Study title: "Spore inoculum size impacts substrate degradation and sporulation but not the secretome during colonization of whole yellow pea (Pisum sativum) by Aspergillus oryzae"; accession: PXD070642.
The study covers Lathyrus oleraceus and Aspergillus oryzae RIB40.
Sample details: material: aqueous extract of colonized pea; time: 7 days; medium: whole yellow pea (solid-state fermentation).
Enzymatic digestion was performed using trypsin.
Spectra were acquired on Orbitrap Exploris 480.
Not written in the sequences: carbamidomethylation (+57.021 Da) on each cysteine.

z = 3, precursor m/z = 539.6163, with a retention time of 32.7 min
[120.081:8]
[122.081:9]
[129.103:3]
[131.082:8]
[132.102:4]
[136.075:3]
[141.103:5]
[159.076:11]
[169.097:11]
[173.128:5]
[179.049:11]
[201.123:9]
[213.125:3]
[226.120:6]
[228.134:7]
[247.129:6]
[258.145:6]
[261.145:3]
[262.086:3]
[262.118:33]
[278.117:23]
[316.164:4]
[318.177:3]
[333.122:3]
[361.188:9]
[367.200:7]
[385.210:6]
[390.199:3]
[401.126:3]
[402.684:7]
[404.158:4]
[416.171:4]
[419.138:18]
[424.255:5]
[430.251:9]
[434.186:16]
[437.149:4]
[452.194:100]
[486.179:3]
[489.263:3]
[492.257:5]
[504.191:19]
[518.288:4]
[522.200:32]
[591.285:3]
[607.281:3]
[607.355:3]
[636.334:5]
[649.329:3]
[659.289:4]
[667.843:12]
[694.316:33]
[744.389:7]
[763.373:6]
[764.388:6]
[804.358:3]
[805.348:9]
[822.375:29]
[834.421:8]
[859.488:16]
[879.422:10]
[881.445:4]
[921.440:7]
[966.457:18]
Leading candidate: TCAAPGTVPTLTGDKK, probability 90%
Share of listed intensity explained: 7%
Organism: Aspergillus oryzae
Precursor neutral mass: 1615.827 Da
Peak assignments:
[120.081:8] <unknown>
[122.081:9] <unknown>
[129.103:3] <y1-H2O>
[131.082:8] <unknown>
[132.102:4] <unknown>
[136.075:3] <unknown>
[141.103:5] <unknown>
[159.076:11] <unknown>
[169.097:11] <unknown>
[173.128:5] <unknown>
[179.049:11] <unknown>
[201.123:9] <unknown>
[213.125:3] <unknown>
[226.120:6] <unknown>
[228.134:7] <unknown>
[247.129:6] <unknown>
[258.145:6] <unknown>
[261.145:3] <unknown>
[262.086:3] <b2>
[262.118:33] <unknown>
[278.117:23] <unknown>
[316.164:4] <unknown>
[318.177:3] <unknown>
[333.122:3] <b3>
[361.188:9] <unknown>
[367.200:7] <unknown>
[385.210:6] <unknown>
[390.199:3] <unknown>
[401.126:3] <unknown>
[402.684:7] <unknown>
[404.158:4] <b4>
[416.171:4] <unknown>
[419.138:18] <unknown>
[424.255:5] <unknown>
[430.251:9] <y8 2+>
[434.186:16] <unknown>
[437.149:4] <unknown>
[452.194:100] <unknown>
[486.179:3] <unknown>
[489.263:3] <unknown>
[492.257:5] <unknown>
[504.191:19] <unknown>
[518.288:4] <unknown>
[522.200:32] <unknown>
[591.285:3] <unknown>
[607.281:3] <unknown>
[607.355:3] <y12 2+>
[636.334:5] <unknown>
[649.329:3] <unknown>
[659.289:4] <b7>
[667.843:12] <unknown>
[694.316:33] <unknown>
[744.389:7] <unknown>
[763.373:6] <unknown>
[764.388:6] <unknown>
[804.358:3] <unknown>
[805.348:9] <unknown>
[822.375:29] <unknown>
[834.421:8] <unknown>
[859.488:16] <y8>
[879.422:10] <unknown>
[881.445:4] <unknown>
[921.440:7] <unknown>
[966.457:18] <unknown>
Apparently also in the isolation window: ISDQFVQDK, 2+, precursor 540.27. Ions: b2 = 201.123; y3 = 390.199; y5 = 636.334; y7 = 879.422; y8 = 966.457